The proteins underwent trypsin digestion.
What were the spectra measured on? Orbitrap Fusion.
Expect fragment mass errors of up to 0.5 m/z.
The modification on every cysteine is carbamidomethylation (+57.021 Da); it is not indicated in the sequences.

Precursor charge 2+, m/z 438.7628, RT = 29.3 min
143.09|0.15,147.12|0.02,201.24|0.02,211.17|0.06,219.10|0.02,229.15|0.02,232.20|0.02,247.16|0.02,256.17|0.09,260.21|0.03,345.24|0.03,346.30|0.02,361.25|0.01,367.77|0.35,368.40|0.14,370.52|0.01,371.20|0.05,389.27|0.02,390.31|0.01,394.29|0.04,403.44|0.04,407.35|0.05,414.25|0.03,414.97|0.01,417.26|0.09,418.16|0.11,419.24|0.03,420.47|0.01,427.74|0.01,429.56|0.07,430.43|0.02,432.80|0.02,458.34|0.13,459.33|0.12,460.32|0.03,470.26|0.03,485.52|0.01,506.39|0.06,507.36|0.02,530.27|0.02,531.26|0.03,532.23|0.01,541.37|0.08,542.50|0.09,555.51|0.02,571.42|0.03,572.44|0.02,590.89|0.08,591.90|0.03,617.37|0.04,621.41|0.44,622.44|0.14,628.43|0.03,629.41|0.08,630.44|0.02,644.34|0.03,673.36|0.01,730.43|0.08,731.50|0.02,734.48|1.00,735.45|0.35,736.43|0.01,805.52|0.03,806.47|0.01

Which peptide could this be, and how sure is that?
AAIDVFLK, 0.99

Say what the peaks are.
147.12 y(1); 260.21 y(2); 407.35 y(3); 506.39 y(4); 621.41 y(5); 734.48 y(6); 367.77 y(6)++; 805.52 y(7); 143.09 b(2); 256.17 b(3); 371.20 b(4); 470.26 b(5); 617.37 b(6); 730.43 b(7); 507.36 y(4) M+1; 622.44 y(5) M+1; 731.50 b(7) M+1; 735.45 y(6) M+1; 806.47 y(7) M+1